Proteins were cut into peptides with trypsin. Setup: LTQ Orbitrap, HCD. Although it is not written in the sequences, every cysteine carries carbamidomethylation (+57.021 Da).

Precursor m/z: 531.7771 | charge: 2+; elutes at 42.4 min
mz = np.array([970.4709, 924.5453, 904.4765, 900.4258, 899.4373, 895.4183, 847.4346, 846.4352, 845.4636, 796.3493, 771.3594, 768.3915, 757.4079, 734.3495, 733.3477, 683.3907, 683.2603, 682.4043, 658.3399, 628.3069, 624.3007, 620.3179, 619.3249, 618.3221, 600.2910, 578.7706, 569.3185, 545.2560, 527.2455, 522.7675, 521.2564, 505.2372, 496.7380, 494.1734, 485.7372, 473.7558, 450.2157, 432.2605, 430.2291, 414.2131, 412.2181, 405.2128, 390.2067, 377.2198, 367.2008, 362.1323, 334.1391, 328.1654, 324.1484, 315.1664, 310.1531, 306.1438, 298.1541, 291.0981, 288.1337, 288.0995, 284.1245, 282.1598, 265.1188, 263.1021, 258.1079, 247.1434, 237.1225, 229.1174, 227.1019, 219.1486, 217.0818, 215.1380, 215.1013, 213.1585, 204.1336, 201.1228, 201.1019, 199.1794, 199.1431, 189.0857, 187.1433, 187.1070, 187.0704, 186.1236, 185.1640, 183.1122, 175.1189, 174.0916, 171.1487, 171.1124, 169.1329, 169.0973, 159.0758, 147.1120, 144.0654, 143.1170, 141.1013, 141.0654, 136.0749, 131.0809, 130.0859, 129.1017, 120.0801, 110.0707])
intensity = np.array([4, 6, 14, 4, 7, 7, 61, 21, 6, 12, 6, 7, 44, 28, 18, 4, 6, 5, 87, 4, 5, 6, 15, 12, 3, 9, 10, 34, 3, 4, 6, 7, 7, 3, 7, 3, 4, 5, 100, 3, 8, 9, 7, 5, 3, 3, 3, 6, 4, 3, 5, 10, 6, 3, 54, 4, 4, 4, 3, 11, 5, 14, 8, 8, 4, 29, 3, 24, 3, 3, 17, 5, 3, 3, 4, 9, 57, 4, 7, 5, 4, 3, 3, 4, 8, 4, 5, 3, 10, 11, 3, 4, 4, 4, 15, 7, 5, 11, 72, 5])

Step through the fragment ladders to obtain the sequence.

With m/z 531.7771 and charge 2+, the precursor has a neutral mass of 1061.540 Da.

y-ion ladder, read starting at the C-terminus, from H2O plus a proton (19.018):
y1 147.1120: +128.0942 = K
y2 204.1336: +57.0216 = G
y4 430.2291: +226.0955 = a mass that would fit E + P
y5 545.2560: +115.0269 = D
y6 658.3399: +113.0839 = L/I
y7 757.4079: +99.0680 = V
y8 904.4765: +147.0686 = F
From the final y ion to the whole peptide (MH+): 158.07 = a mass that would fit A + S, or G + T

b ladder, read from the N-terminal end, beginning with a proton (1.007):
b2 159.0758: +158.0685 = a mass that would fit A + S, or G + T
b3 306.1438: +147.0680 = F
b4 405.2128: +99.0690 = V

Putting the steps together: (158.0685 Da)FVLD(226.0955 Da)GK. This is not a full sequence. Read L as L or I.

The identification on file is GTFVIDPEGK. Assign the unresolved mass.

GT accounts for the 158.0685 gap (calc. 158.069).
PE accounts for the 226.0955 gap (calc. 226.095).
Whole peptide: calculated 1061.539 Da, measured 1061.540.

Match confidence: 99%
Assigned peaks:
* 120.0801 = immonium F
* 129.1017 = y1-H2O
* 130.0859 = y1-NH3
* 131.0809 = a2
* 141.0654 = b2-H2O
* 147.1120 = y1
* 159.0758 = b2
* 185.1640 = internal-VI-CO
* 186.1236 = y2-H2O
* 187.0704 = internal-EG
* 187.1070 = y2-NH3
* 201.1228 = internal-ID-CO
* 204.1336 = y2
* 213.1585 = internal-VI
* 219.1486 = internal-FV-CO
* 227.1019 = internal-PE
* 229.1174 = internal-ID
* 247.1434 = internal-FV
* 284.1245 = internal-PEG
* 288.1337 = b3-H2O
* 306.1438 = b3
* 315.1664 = y3-H2O
* 377.2198 = a4
* 405.2128 = b4
* 412.2181 = y4-H2O
* 430.2291 = y4
* 522.7675 = parent-H2O^2
* 527.2455 = y5-H2O
* 545.2560 = y5
* 658.3399 = y6
* 757.4079 = y7
* 904.4765 = y8
Looks chimeric with: TLLDIDNTR, 2+, precursor 530.79. Ions: y1 175.1189, b2 215.1380, y3 390.2067, y4 505.2372, y5 618.3221, y6 733.3477, y7 846.4352